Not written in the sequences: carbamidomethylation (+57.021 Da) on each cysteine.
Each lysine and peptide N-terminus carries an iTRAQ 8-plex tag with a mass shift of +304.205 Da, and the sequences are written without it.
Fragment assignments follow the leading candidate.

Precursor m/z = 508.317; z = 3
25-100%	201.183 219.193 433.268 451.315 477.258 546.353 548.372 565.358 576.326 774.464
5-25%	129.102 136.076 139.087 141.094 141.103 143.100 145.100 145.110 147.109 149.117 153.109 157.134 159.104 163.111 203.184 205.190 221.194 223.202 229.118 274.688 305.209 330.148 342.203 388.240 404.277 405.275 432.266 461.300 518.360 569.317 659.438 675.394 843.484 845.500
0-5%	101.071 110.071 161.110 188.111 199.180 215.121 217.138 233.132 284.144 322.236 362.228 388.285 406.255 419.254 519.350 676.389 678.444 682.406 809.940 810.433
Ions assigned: y1 = 451.315 | y2 = 565.358 | y3 = 678.444 | b1 = 433.268 | b2 = 546.353 | b3 = 659.438 | b4 = 774.464 | b5 = 845.500 | a1 = 405.275 | a2 = 518.360 | internal IID = 342.203 | Imm-Q = 101.071 | tag ion = 305.209
Best hit: QIIDAINK
Confidence: 0.99
Runners-up: none
Molecular formula: C54[13C]14H119N17[15N]2O19
Intensity explained: 41%
Bonds covered: 7 of 7
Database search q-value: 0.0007
Source protein: Collagen alpha-3(VI) chain (COL6A3, P12111)
Neutral mass: 1521.929 Da

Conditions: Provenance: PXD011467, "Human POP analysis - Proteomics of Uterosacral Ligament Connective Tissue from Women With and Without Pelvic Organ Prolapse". Organism(s): Homo sapiens. Conditions of this sample: material: uterosacral ligament connective tissue. Digestion: trypsin. The peptides were measured on Q Exactive.